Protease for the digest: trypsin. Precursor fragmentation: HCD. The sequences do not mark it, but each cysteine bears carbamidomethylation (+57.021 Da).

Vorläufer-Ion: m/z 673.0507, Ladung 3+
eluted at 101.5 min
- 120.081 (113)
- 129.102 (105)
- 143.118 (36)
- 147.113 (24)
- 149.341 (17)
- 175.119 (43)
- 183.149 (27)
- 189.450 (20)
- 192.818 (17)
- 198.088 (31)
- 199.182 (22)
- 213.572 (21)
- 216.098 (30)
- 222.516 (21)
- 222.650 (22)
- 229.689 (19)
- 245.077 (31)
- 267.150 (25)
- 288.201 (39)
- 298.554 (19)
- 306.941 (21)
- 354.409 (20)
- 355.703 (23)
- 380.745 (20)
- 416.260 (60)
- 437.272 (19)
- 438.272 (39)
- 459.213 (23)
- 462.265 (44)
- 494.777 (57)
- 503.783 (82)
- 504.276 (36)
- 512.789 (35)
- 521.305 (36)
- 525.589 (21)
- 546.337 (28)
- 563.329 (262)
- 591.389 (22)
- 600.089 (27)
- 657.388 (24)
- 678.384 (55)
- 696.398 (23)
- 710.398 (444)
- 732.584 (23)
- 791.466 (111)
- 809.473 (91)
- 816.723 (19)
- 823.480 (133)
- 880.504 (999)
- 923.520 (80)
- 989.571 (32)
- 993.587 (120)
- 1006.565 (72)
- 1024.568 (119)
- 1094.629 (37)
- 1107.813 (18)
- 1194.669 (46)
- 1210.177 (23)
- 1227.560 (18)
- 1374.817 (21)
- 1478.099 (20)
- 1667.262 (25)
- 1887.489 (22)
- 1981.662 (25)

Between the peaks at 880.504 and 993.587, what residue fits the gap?
Gap 113.083: leucine or isoleucine (L/I), residue mass 113.084.

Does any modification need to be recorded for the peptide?
No modification to report.

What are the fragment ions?
175.119 y1+ +R; 288.201 y2+ +I; 416.260 y3+ +Q; 563.329 y4+ +F; 710.398 y5+ +F; 355.703 y5++; 823.480 y6+ +L; 880.504 y7+ +G; 993.587 y8+ +L; 1094.629 y9+ +T; 245.077 b2+ +ED; 696.398 b6+; 809.473 b7+ +L; 923.520 b8+ +N; 462.265 b8++; 1024.568 b9+ +T; 512.789 b9++; 1194.669 b11+ +LG; 678.384 b6-H2O+; 791.466 b7-H2O+; 1006.565 b9-H2O+; 503.783 b9-H2O++; 504.276 b9-NH3++; 198.088 internal-NT-H2O; 216.098 internal-NT; 438.272 internal-PLLN; 120.081 imm F

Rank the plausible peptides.
EDLKPLLNTLGLFFQIR (confidence 0.99)

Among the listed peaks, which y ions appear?
y1, y2, y3, y4, y5, y6, y7, y8 and y9.

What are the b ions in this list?
b2, b6, b7, b8, b9 and b11.

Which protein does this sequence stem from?
Geranylgeranyl pyrophosphate synthase (GGPS1, O95749), residues 171 to 187.